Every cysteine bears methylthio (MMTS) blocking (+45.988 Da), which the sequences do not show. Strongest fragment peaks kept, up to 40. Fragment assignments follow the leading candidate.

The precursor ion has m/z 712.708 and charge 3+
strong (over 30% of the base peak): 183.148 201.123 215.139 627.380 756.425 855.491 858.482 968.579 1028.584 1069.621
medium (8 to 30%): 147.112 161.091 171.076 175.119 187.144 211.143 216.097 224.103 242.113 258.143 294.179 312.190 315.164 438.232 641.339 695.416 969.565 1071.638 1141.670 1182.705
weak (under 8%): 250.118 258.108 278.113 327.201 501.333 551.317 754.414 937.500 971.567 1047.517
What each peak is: 147.112 -> y1 +K | 501.333 -> y4 +IIQ | 695.416 -> y6 +GH | 858.482 -> y7 +Y | 971.567 -> y8 +I | 1028.584 -> y9 +G | 1141.670 -> y10 +L | 258.143 -> y2-NH3 | 171.076 -> b2-H2O | 258.108 -> b3-H2O | 161.091 -> a2 | 315.164 -> int SNL
Best candidate: STSQNYSNLLGIYGHIIQK (good, 90%)
Mods: none; Chemical formula: C95H150N26O30; Calculated monoisotopic mass: 2135.1011 Da; Intensity explained: 26%; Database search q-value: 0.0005; Taxon: Saccharomyces cerevisiae; Precursor neutral mass: 2135.102 Da; Order not shown by the fragments: S1-L9, G14-H15, I16-Q18

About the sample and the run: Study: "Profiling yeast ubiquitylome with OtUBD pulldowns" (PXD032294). Sample: Saccharomyces cerevisiae. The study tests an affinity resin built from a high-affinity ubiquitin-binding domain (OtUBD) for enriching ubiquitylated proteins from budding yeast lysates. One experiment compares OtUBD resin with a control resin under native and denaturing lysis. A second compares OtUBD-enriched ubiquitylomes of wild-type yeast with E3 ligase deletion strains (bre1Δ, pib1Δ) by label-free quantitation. The protein sample was treated with trypsin for digestion. The experiment used Q Exactive as its mass spectrometer.